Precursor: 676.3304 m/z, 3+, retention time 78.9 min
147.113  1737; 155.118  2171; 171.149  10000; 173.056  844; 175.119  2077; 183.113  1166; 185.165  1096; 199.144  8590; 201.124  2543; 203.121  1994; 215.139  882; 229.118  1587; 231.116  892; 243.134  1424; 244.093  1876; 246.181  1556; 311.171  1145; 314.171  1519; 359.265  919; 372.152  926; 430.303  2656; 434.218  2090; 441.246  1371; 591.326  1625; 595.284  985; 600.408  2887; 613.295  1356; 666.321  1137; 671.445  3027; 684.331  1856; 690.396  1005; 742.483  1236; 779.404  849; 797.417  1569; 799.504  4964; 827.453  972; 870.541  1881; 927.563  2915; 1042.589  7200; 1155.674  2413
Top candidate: VMISNEYSEFHVGYVPR (probable)
Mods: none
Calculated monoisotopic mass: 2025.9618 Da
Mass error: +3.7 ppm
Backbone bonds with an ion: 5 of 16
Order taken from the database: V1-M2, I3-F10, G13-P16
Ions assigned: 175.12: y1 | 203.12: a2 | 231.12: b2 | 591.33: y5 | 690.40: y6 | 827.45: y7

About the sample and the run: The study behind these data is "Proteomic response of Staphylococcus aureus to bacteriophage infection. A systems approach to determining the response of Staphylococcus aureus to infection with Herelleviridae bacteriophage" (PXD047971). The biological source of the sample is Staphylococcus aureus. Recorded for this sample: strain: SA191REV (sequence type 239); material: cells; medium: LB. The proteins underwent trypsin digestion. Measurements were performed with Q Exactive HF as the instrument.